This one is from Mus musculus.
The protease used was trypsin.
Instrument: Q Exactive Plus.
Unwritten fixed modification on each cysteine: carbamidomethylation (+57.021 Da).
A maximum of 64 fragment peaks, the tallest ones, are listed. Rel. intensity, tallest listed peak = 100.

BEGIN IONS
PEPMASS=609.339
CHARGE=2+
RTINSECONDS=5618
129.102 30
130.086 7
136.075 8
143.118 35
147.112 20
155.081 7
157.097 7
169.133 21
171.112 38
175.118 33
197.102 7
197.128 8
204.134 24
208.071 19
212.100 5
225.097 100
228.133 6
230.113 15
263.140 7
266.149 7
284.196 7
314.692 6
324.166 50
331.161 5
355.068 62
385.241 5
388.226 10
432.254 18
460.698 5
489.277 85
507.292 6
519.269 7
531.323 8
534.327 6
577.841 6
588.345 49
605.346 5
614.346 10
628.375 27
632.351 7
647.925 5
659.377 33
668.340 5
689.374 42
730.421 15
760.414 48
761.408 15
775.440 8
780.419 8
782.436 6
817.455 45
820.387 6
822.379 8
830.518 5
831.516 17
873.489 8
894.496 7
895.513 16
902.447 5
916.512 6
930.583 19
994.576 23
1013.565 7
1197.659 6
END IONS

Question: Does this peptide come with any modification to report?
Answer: Yes, this peptide has oxidation on M6.

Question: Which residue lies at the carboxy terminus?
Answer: Lysine, i.e. K.

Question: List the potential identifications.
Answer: SHVLLM[Oxidation]GFIGK, 99%

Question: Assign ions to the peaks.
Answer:
m/z 129.102: y1-H2O
m/z 130.086: y1-NH3
m/z 147.112: y1
m/z 197.102: a2
m/z 204.134: y2
m/z 225.097: b2
m/z 324.166: b3
m/z 668.340: y6
m/z 894.496: y8

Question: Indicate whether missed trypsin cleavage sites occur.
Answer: No, none.

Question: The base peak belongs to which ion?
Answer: The ion b2 accounts for m/z 225.097: the first 2 residues (SH), charge 1+.

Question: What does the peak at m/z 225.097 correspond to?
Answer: The signal at m/z 225.097 is annotated b2: the first 2 residues (SH), charge 1+.